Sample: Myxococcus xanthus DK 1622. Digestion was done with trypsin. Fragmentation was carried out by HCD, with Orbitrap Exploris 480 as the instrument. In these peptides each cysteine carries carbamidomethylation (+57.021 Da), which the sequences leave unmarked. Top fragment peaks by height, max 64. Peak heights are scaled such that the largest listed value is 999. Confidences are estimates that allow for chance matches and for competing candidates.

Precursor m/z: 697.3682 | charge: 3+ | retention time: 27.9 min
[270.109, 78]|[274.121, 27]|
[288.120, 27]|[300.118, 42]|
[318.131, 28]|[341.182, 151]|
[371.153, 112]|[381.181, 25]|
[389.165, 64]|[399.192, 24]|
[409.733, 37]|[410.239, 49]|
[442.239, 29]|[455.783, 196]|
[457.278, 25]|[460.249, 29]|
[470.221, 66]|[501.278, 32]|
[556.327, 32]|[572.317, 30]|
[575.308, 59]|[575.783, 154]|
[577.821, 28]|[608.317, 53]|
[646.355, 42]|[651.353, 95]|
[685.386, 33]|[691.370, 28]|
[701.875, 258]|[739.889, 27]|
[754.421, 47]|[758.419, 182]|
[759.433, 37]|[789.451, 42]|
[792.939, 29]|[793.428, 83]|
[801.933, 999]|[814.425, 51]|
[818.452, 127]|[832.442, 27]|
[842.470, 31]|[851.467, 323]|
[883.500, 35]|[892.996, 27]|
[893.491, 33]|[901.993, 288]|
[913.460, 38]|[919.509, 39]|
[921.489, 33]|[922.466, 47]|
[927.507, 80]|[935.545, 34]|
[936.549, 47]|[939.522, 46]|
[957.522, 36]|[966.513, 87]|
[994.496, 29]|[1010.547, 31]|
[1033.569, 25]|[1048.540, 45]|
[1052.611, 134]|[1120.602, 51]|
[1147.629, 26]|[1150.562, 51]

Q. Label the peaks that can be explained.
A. 556.327 [y5], 455.783 [y8²⁺], 577.821 [y10²⁺], 651.353 [y11²⁺], 701.875 [y12²⁺], 758.419 [y13²⁺], 801.933 [y14²⁺], 851.467 [y15²⁺], 901.993 [y16²⁺], 966.513 [y17²⁺], 288.120 [b3], 389.165 [b4], 442.239 [y4-NH3], 792.939 [y14-H2O²⁺], 793.428 [y14-NH3²⁺], 842.470 [y15-H2O²⁺], 892.996 [y16-H2O²⁺], 270.109 [b3-H2O], 371.153 [b4-H2O], 470.221 [b5-H2O], 691.370 [precursor-H2O³⁺], 300.118 [int(SET-H2O)], 318.131 [int(SET)], 893.491 [y16-H2O²⁺ iso1]

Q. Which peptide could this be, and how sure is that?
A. ASETVSLTFEDVRVPVANR (firm)